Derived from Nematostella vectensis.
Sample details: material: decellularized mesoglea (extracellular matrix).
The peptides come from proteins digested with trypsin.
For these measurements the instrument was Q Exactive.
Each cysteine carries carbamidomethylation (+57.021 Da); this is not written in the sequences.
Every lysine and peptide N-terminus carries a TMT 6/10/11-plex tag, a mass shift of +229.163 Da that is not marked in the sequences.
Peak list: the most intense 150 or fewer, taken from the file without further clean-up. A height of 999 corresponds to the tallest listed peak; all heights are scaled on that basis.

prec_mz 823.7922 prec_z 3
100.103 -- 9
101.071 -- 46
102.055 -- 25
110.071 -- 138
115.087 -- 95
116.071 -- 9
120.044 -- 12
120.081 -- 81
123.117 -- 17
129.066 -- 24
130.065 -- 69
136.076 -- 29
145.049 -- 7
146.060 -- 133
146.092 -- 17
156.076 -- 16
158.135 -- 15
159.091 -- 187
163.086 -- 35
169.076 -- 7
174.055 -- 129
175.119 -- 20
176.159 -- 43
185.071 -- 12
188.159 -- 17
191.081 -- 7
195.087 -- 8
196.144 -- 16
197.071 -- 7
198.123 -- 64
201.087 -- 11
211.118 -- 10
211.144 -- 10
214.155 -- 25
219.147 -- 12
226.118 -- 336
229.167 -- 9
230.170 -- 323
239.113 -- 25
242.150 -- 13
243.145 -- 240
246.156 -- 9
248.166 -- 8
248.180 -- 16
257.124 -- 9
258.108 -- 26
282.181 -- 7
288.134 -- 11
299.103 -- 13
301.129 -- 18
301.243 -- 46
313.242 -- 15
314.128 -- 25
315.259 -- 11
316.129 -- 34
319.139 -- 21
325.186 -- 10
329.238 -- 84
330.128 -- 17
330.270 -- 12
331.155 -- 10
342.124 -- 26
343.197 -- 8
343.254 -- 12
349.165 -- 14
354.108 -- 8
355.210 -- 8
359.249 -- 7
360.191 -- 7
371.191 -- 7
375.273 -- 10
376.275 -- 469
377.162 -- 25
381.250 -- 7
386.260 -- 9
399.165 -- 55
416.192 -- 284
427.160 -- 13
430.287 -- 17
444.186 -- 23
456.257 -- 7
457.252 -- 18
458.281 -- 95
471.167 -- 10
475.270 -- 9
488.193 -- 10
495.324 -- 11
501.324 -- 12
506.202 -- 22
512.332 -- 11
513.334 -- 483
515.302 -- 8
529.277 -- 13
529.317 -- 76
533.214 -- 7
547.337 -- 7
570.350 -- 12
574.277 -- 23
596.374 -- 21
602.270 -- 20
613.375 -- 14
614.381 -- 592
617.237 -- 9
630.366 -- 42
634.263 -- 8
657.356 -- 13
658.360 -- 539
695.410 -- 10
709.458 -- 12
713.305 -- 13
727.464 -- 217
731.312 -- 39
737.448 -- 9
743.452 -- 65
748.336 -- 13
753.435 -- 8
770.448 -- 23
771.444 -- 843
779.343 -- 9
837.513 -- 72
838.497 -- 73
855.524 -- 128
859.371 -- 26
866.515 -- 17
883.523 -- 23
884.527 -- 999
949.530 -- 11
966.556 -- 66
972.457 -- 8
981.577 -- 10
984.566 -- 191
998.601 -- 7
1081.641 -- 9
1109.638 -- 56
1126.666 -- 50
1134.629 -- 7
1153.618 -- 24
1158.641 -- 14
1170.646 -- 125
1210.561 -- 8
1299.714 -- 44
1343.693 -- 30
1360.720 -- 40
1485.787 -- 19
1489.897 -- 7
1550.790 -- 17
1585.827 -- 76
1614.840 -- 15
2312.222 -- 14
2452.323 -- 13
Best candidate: VEAELLPQW[+3.9949]WEQITHK, probability 90%
Share of listed intensity explained: 81%; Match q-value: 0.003; Precursor neutral mass: 2468.355 Da
Matched peaks:
101.071: immonium Q
102.055: immonium E
110.071: immonium H
159.091: immonium W
198.123: internal PQ-CO
201.087: internal EA
211.118: internal TH-CO
211.144: internal LP
214.155: internal QI-CO
226.118: internal PQ
230.170: whole tag
239.113: internal TH
242.150: internal QI
258.108: internal EQ
288.134: internal WE-CO
301.243: a1
316.129: internal WE
319.139: internal QW[+3.9949]
325.186: internal QIT-H2O
329.238: b1
330.128: internal EAE
343.197: internal QIT
349.165: internal W[+3.9949]W-CO
359.249: y1-NH3
371.191: internal EQI
376.275: y1
377.162: internal W[+3.9949]W
416.192: internal PQW[+3.9949]
430.287: a2
444.186: internal WEQ
458.281: b2
488.193: internal W[+3.9949]WE-H2O
495.324: y2-H2O
501.324: a3
506.202: internal W[+3.9949]WE
513.334: y2
529.277: internal LPQW[+3.9949]
529.317: b3
596.374: y3-H2O
602.270: internal PQW[+3.9949]W
614.381: y3
630.366: a4
634.263: internal QW[+3.9949]WE
658.360: b4
709.458: y4-H2O
727.464: y4
731.312: internal PQW[+3.9949]WE
743.452: a5
753.435: b5-H2O
771.444: b5
837.513: y5-H2O
838.497: y5-NH3
855.524: y5
859.371: internal PQW[+3.9949]WEQ
866.515: b6-H2O
884.527: b6
966.556: y6-H2O
981.577: b7
984.566: y6
1081.641: a8
1109.638: b8
1153.618: y7-NH3
1170.646: y7
1299.714: b9
1343.693: y8-NH3
1360.720: y8
1485.787: b10
1585.827: y10
1614.840: b11